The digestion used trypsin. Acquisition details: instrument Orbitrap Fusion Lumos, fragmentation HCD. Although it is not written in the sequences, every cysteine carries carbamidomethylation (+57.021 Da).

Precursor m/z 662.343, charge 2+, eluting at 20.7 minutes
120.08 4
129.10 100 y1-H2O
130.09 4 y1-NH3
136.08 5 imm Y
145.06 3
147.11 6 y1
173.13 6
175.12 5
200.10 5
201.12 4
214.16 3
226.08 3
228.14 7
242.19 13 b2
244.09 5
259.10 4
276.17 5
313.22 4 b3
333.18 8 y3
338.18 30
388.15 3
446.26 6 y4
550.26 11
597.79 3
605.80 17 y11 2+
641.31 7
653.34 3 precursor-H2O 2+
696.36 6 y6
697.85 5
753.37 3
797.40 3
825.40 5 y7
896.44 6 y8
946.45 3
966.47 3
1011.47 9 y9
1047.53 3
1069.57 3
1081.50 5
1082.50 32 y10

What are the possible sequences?
LKADAESYLGEK
Match confidence: confident
Further peaks fit a co-eluting peptide: SGNEAQISIDSNSKPDYR, 3+, precursor 660.98. Ions: 145.06: b2; 175.12: y1; 259.10: b3; 338.18: y2; 388.15: b4; 550.26: y4; 966.47: y8; 1081.50: y9